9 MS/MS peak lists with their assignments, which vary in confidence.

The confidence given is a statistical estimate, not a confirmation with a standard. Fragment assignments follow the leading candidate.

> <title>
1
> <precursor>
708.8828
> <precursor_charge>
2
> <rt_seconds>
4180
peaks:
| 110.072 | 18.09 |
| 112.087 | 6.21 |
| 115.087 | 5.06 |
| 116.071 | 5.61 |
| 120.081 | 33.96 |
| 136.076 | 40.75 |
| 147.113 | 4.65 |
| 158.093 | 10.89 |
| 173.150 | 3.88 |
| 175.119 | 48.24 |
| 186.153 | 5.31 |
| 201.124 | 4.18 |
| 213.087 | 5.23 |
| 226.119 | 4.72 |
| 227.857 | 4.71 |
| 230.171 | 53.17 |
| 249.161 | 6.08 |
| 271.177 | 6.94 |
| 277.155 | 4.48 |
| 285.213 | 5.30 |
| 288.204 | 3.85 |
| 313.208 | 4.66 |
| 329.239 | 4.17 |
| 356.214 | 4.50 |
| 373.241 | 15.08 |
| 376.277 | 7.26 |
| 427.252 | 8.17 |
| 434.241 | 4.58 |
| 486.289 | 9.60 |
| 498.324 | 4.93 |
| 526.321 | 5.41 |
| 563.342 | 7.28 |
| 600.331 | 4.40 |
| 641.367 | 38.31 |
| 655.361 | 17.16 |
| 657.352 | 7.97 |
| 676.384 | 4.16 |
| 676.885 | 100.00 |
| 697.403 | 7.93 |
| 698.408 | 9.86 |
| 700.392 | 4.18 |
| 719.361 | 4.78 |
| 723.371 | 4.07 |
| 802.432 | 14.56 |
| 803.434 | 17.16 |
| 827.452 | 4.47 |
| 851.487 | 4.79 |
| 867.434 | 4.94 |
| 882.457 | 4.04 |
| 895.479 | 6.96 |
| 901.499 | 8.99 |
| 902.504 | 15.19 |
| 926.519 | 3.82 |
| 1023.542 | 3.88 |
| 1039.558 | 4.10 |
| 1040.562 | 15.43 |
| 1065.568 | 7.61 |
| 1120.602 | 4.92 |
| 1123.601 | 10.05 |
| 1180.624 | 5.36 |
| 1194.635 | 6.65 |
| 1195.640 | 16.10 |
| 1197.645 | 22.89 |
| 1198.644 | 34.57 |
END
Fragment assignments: 112.087 immonium R-NH3 | 120.081 immonium F | 136.076 immonium Y | 158.093 y1-NH3 | 175.119 y1 | 230.171 intact tag | 271.177 y2-NH3 | 288.204 y2 | 427.252 b2-CH4SO | 434.241 y3-NH3 | 526.321 b3-CH4SO | 655.361 b4-CH4SO | 676.384 p-CH4SO 2+ | 676.885 p-CH4SO 2+ isotope | 697.403 y5 | 698.408 y5 isotope | 719.361 b4 | 802.432 b5-CH4SO | 803.434 b5-CH4SO isotope | 901.499 b6-CH4SO | 902.504 b6-CH4SO isotope | 1039.558 y8 | 1040.562 y8 isotope
Possible sequences:
- (tmt)-M(ox)NVEFVYLR as its M+1 isotope	65%

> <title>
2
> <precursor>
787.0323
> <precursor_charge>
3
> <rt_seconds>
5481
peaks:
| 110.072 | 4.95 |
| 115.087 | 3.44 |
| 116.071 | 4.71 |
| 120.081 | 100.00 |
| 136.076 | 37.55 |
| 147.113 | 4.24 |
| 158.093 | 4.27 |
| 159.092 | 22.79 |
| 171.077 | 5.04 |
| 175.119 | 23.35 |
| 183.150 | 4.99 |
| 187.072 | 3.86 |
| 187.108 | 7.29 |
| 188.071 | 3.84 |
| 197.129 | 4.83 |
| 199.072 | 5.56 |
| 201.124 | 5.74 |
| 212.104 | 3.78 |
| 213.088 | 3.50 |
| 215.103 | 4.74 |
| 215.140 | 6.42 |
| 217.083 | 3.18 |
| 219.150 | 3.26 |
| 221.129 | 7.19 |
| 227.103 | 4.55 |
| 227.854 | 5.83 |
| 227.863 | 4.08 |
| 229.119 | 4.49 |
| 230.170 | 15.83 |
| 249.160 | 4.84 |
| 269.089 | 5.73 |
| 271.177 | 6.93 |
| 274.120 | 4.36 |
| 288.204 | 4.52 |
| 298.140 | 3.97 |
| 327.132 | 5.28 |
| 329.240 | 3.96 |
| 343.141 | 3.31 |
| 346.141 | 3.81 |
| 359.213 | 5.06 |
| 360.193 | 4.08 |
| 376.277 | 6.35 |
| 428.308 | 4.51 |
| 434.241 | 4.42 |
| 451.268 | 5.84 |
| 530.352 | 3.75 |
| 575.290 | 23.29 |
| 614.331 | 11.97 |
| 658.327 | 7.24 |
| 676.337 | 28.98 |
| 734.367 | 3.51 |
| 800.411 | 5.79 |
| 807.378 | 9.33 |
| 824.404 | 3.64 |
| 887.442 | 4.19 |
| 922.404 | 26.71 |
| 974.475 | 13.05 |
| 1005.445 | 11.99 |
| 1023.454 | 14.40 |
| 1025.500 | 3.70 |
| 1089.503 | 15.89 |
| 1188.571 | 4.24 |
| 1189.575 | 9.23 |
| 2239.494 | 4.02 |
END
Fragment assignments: 120.081 immonium F | 136.076 immonium Y | 158.093 y1-NH3 | 159.092 immonium W | 175.119 y1 | 187.108 internal VD-CO | 199.072 internal TD-H2O | 215.103 internal VD | 217.083 internal TD | 230.170 intact tag | 271.177 y2-NH3 | 274.120 internal SW | 288.204 y2 | 327.132 internal YY | 359.213 b1 | 434.241 y3-NH3 | 451.268 y3 | 575.290 b3 | 614.331 y4 | 658.327 b4-H2O | 676.337 b4 | 800.411 y5 | 807.378 b5 | 887.442 y6 | 922.404 b6 | 974.475 y7 | 1005.445 b7-H2O | 1023.454 b7 | 1089.503 y8 | 1188.571 y9 | 1189.575 y9 isotope
Possible sequences:
- (tmt)-ETDTMDTFVDSSWYYLR as its M+1 isotope	99%
Bonds covered: 15 of 16
Source protein: leucine--tRNA ligase (LeuRS-m, Q9VZ82)
Protein positions: 458-474
Order not fixed by the main ion series: T2-D3

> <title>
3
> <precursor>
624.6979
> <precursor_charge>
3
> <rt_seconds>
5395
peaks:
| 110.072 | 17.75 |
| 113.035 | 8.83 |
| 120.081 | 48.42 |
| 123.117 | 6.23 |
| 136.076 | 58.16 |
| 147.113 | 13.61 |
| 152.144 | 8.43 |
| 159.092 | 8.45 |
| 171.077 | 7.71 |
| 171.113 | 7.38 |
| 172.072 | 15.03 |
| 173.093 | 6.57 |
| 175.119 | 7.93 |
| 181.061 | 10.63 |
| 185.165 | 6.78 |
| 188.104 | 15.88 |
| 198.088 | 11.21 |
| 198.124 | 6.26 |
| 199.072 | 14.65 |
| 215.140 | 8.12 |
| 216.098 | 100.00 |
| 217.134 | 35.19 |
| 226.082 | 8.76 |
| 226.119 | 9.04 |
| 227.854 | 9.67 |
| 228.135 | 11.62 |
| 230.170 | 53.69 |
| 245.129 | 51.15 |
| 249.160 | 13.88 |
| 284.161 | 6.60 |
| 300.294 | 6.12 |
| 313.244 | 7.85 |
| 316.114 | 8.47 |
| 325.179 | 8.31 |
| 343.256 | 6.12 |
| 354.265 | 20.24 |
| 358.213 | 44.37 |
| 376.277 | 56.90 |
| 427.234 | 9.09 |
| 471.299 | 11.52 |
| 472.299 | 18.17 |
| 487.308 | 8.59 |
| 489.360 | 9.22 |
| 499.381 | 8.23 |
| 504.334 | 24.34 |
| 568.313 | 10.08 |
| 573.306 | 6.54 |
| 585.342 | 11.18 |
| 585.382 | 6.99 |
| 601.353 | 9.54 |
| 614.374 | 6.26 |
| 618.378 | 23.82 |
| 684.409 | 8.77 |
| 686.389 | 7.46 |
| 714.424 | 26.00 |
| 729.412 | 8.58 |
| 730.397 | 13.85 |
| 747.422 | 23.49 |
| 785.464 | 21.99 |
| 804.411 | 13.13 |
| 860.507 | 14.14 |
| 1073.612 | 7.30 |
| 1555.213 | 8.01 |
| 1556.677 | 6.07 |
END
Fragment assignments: 120.081 immonium F | 188.104 a2 | 198.088 b2-H2O | 199.072 b2-NH3 | 216.098 b2 | 230.170 intact tag | 358.213 internal IPF | 376.277 y1 | 471.299 internal IPFL | 487.308 y2-NH3 | 504.334 y2 | 573.306 b5 | 585.342 y8-NH3 2+ | 601.353 y3-NH3 | 618.378 y3 | 684.409 internal PFLLNV | 686.389 b6 | 729.412 y4-H2O | 730.397 y4-NH3 | 747.422 y4 | 860.507 y5 | 1073.612 y7
Possible sequences:
- TNIPFLLNVLENQK(tmt)	99%
Precursor error: -0.0 ppm
Bonds covered: 9 of 13
Source protein: Pyruvate carboxylase (Pcb, Q0E9E2)
Protein positions: 459-472
Order not fixed by the main ion series: T1-N2, I3-F5, N8-V9

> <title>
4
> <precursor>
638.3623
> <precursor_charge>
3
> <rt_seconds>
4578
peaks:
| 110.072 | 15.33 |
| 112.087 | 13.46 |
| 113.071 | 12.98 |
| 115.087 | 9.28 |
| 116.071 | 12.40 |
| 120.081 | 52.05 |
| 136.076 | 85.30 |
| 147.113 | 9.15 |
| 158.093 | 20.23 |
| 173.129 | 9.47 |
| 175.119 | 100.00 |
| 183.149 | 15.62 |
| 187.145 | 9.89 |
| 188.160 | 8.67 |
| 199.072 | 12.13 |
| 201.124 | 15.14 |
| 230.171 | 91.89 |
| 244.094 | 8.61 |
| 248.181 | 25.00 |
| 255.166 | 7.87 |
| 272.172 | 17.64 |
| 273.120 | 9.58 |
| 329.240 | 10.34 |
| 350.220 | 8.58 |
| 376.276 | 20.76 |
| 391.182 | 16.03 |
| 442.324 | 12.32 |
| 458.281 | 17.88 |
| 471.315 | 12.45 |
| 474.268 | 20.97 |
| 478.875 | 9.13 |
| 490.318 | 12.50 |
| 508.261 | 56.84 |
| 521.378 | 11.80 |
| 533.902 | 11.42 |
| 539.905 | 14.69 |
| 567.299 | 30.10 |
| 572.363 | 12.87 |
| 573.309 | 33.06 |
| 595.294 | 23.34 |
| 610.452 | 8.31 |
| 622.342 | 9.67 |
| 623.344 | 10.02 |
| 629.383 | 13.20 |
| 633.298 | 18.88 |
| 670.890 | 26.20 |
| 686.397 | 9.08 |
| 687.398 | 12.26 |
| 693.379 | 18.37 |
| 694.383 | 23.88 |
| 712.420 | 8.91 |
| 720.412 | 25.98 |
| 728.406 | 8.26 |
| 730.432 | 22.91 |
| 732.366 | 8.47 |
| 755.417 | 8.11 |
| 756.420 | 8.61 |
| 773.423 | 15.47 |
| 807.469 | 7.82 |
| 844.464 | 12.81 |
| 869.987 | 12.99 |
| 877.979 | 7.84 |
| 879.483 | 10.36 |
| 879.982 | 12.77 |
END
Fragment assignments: 112.087 immonium R-NH3 | 158.093 y1-NH3 | 175.119 y1 | 230.171 intact tag | 273.120 y2-NH3 | 458.281 b2 | 474.268 y4 | 573.309 b3 | 686.397 b4 | 687.398 b4 isotope | 755.417 b5-H2O | 756.420 b5-H2O isotope | 773.423 b5 | 844.464 b6
Possible sequences:
- (tmt)-LDDLSAPLRIDIADR as its M+1 isotope	99%
Bonds covered: 7 of 14
Order not fixed by the main ion series: L1-D2, P7-D11, I12-D14

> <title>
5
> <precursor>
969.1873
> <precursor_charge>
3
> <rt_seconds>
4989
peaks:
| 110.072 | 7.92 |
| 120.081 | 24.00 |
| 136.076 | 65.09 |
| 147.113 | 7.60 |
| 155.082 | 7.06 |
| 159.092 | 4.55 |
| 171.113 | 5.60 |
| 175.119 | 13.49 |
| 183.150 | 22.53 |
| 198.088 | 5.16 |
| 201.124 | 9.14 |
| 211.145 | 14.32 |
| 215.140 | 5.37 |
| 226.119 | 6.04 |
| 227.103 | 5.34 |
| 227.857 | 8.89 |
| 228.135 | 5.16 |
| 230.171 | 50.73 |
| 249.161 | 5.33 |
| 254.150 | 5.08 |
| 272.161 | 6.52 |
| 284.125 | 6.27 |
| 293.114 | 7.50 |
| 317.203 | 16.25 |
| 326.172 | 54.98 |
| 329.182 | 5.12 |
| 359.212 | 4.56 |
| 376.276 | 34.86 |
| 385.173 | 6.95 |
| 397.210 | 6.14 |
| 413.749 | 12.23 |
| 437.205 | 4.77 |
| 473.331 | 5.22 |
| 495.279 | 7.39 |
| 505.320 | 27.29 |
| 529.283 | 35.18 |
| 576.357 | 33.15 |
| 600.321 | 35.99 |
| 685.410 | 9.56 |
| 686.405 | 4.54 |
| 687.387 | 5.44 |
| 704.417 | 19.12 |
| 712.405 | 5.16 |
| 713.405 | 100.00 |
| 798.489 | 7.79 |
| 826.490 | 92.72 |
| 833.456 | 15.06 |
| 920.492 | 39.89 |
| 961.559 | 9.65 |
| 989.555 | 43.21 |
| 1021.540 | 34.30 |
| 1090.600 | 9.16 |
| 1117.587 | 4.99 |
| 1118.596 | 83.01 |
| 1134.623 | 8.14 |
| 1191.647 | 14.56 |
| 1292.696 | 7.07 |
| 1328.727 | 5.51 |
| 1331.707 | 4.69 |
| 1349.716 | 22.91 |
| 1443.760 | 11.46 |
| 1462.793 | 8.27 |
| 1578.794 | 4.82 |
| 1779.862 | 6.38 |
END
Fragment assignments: 136.076 immonium Y | 171.113 internal IG | 183.150 internal PI-CO | 211.145 internal PI | 215.140 internal LT | 227.103 internal EP | 230.171 intact tag | 254.150 internal IGT-H2O | 272.161 internal IGT | 284.125 internal PDA | 293.114 internal YE | 317.203 b1 | 326.172 internal PID | 329.182 internal IGTG | 376.276 y1 | 397.210 internal PDAI | 505.320 y2 | 529.283 b3 | 576.357 y3 | 600.321 b4 | 685.410 a5 | 686.405 y4-H2O | 687.387 y4-NH3 | 704.417 y4 | 713.405 b5 | 826.490 b6 | 833.456 y5 | 920.492 y6 | 961.559 a7 | 989.555 b7 | 1021.540 y7 | 1090.600 a8 | 1117.587 y8-NH3 | 1118.596 b8 | 1134.623 y8 | 1191.647 y9 | 1292.696 y10 | 1328.727 b10 | 1331.707 y11-H2O | 1349.716 y11 | 1443.760 b11 | 1462.793 y12
Possible sequences:
- (tmt)-SPDAILYEPIDIGTGLTSEQAEK(tmt)	99%
Precursor error: +0.9 ppm
Bonds covered: 20 of 22
Order not fixed by the main ion series: P2-D3, P9-I10

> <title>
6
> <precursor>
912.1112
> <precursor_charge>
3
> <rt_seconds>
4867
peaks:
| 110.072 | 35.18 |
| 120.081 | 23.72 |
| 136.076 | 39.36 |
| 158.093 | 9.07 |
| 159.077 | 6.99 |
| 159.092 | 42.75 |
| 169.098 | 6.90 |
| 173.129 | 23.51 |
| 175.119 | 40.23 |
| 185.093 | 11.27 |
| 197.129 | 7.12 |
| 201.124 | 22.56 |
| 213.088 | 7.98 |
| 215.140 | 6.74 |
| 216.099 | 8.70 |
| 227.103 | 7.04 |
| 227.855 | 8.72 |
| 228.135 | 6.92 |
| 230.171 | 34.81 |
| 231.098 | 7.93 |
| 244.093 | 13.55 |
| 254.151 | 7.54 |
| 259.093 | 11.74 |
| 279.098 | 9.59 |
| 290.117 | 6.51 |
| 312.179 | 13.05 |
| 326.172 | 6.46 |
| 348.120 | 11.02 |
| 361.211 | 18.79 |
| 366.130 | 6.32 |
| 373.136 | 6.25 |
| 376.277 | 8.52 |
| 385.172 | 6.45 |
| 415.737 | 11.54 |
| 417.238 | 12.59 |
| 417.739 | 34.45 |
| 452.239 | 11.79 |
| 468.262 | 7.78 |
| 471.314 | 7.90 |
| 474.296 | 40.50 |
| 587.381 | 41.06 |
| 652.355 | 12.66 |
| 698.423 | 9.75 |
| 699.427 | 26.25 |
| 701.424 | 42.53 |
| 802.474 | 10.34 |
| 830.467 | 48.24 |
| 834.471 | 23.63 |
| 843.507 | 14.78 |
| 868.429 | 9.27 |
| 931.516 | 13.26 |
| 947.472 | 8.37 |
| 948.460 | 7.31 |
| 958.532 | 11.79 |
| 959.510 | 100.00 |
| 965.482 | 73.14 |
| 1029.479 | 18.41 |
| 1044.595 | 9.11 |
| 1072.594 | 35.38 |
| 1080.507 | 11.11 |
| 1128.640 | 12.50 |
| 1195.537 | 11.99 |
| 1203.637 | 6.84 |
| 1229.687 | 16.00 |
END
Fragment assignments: 110.072 immonium H | 158.093 y1-NH3 | 175.119 y1 | 230.171 intact tag | 290.117 internal MAS | 312.179 y2 | 361.211 b1 | 373.136 internal NEE | 452.239 y4-CH4SO | 474.296 b2 | 587.381 b3 | 652.355 y6-CH4SO | 701.424 b4 | 802.474 a5 | 830.467 b5 | 868.429 y8-CH4SO | 931.516 a6 | 959.510 b6 | 965.482 y9-CH4SO | 1029.479 y9 | 1044.595 a7 | 1072.594 b7 | 1080.507 y10-CH4SO | 1195.537 y11-CH4SO | 1203.637 b8
Possible sequences:
- (tmt)-MIINEELMASLDDPSETVGM(ox)HR as its M+1 isotope	90%
- (tmt)-MIINEELMASLDDP(ox)SETVGMHR as its M+1 isotope	10%
Bonds covered: 11 of 21
Source protein: Eukaryotic translation initiation factor 3 subunit C (eIF3c, A1ZAX1)
Protein positions: 791-812
Order not fixed by the main ion series: A9-D13, P14-M20

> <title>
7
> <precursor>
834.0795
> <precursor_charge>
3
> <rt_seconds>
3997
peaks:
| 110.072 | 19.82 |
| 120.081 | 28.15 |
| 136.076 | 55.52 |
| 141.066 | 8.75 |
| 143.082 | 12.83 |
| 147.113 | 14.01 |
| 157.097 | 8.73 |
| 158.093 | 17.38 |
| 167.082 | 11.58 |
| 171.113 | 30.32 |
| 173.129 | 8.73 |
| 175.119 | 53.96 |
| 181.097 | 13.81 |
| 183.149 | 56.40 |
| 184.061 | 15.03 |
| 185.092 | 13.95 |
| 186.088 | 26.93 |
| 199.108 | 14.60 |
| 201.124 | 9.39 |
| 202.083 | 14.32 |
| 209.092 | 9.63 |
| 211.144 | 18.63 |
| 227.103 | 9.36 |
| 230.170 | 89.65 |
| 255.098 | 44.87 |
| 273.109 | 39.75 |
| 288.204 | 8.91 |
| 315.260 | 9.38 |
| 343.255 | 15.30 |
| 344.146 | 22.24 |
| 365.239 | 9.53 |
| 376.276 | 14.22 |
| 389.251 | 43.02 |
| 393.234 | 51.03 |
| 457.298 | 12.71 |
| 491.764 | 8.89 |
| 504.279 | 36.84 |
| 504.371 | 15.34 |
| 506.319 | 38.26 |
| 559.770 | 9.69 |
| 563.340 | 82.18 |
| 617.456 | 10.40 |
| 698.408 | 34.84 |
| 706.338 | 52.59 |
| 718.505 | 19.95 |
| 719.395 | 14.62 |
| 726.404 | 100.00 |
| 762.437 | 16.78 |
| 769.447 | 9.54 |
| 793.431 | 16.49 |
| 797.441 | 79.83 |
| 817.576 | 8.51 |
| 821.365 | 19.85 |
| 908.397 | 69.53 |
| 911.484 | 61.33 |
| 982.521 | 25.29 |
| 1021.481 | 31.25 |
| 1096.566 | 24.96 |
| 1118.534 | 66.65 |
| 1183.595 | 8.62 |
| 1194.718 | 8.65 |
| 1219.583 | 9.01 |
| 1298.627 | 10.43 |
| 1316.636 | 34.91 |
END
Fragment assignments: 136.076 immonium Y | 157.097 internal SP-CO | 158.093 y1-NH3 | 167.082 internal SP-H2O | 171.113 internal IG | 173.129 internal LS-CO | 175.119 y1 | 181.097 internal PT-H2O | 183.149 internal PL-CO | 185.092 internal SP | 186.088 internal AN | 199.108 internal PT | 201.124 internal LS | 202.083 internal NS | 211.144 internal PL | 230.170 intact tag | 288.204 y2 | 365.239 a1 | 389.251 y3 | 393.234 b1 | 504.279 y4 | 506.319 b2 | 559.770 y10 2+ | 563.340 b3 | 698.408 a4 | 706.338 y6 | 726.404 b4 | 769.447 a5 | 797.441 b5 | 821.365 y7 | 908.397 y8 | 911.484 b6 | 982.521 b7 | 1021.481 y9 | 1096.566 b8 | 1118.534 y10 | 1183.595 b9 | 1219.583 y11 | 1298.627 y12-H2O | 1316.636 y12
Possible sequences:
- (tmt)-YIGYANANSPTPLSDSDDTIR as its M+1 isotope	99%
Bonds covered: 19 of 20
Source protein: Nuclear receptor binding SET domain protein (NSD, Q8MT36)
Protein positions: 122-142
Order not fixed by the main ion series: S16-D17

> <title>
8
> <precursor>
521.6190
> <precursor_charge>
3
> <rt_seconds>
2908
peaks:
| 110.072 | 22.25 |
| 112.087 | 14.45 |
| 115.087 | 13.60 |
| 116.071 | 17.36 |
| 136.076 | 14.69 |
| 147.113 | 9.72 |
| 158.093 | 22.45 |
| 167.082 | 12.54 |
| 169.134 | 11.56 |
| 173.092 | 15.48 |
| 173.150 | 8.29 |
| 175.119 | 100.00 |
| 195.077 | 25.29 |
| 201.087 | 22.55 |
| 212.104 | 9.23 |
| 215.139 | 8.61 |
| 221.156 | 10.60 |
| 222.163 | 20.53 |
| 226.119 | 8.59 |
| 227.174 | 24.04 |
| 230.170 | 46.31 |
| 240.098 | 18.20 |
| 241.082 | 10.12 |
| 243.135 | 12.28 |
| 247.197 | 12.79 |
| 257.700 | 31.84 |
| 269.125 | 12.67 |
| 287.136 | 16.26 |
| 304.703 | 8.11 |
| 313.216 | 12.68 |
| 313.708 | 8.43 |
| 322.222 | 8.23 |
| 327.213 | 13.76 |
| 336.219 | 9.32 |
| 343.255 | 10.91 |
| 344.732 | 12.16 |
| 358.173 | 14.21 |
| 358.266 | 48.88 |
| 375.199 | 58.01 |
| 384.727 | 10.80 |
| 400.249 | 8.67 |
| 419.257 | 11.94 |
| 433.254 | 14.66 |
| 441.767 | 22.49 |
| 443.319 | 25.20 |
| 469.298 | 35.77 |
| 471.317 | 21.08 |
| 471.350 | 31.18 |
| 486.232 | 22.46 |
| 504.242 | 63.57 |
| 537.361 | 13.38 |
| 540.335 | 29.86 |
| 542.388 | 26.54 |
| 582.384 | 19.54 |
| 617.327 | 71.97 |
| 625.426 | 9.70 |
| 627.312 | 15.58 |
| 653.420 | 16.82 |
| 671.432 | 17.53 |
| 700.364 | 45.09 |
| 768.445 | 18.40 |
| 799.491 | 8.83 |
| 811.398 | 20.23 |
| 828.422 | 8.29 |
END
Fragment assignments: 112.087 immonium R-NH3 | 158.093 y1-NH3 | 173.092 internal AE-CO | 175.119 y1 | 201.087 internal AE | 215.139 internal LE-CO | 227.174 b2-H2O 2+ | 230.170 intact tag | 243.135 internal LE | 287.136 y2-NH3 | 327.213 b4-H2O 2+ | 336.219 b4 2+ | 358.173 y3-NH3 | 358.266 b1 | 375.199 y3 | 400.249 b5 2+ | 471.350 b2 | 486.232 y4-H2O | 504.242 y4 | 542.388 b3 | 617.327 y5 | 653.420 b4-H2O | 671.432 b4 | 700.364 y6-CH4SO | 799.491 b5 | 828.422 y7-CH4SO
Possible sequences:
- (tmt)-KLAEQM(ox)LEAER	55%
- K(tmt)LAEQM(ox)LEAER	40%
Source protein: Mitochondrial import inner membrane translocase subunit TIM50-C (ttm50, Q9W4V8)
Protein positions: 398-408

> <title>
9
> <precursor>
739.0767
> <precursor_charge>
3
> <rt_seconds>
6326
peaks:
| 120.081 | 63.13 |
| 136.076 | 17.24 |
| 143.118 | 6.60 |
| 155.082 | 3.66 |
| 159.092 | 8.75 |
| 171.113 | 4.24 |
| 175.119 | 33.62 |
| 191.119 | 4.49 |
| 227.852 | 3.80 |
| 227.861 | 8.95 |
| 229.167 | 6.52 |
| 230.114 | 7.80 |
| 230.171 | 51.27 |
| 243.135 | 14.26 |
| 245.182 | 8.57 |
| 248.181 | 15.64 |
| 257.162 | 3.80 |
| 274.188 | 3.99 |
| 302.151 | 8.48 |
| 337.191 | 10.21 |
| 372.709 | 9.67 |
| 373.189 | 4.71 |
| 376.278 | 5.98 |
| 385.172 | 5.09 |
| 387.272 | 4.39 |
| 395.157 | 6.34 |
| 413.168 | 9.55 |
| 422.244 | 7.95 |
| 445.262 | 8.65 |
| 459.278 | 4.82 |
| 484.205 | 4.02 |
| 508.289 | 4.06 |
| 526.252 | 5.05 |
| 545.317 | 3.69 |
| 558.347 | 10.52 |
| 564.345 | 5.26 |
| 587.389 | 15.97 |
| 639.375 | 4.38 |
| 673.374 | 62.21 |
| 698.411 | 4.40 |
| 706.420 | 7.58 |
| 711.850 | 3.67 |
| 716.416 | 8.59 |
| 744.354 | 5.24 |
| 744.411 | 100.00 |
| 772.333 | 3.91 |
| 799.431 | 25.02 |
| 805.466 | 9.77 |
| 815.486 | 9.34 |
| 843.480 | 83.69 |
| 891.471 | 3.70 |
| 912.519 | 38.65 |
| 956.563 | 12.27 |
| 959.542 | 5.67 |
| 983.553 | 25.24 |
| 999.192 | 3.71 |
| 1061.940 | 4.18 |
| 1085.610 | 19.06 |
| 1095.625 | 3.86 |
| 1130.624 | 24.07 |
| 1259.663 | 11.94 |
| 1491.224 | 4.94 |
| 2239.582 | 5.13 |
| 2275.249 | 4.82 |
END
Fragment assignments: 120.081 immonium F | 143.118 internal AV-CO | 171.113 internal AV | 175.119 y1 | 230.171 intact tag | 243.135 internal IE | 257.162 y2-NH3 | 274.188 y2 | 387.272 y3 | 413.168 internal ID(-h2o)DS | 445.262 b2 | 558.347 b3 | 587.389 y5 | 673.374 b4 | 716.416 a5 | 744.411 b5 | 799.431 y7 | 815.486 a6 | 843.480 b6 | 912.519 y8 | 956.563 b7 | 983.553 y9 | 1085.610 b8 | 1130.624 y10 | 1259.663 y11
Possible sequences:
- (tmt)-TNLDAVIEFAID(-h2o)DSLLVR	45%
- (tmt)-TNLDAVIEFAIDD(-h2o)SLLVR	45%
Source protein: Adenylate kinase 2 (Ak2, Q9U915)
Protein positions: 123-140

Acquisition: Species of origin: Drosophila melanogaster. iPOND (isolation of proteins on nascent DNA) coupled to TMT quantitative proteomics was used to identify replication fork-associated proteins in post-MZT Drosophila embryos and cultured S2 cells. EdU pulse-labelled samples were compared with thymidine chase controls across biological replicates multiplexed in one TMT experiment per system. Conditions of this sample: extract: iPOND streptavidin pull-down of EdU-labelled nascent chromatin; multiplexed conditions: EdU pulse and thymidine chase replicates. The enzyme used for digestion was trypsin. Which fragmentation method? HCD.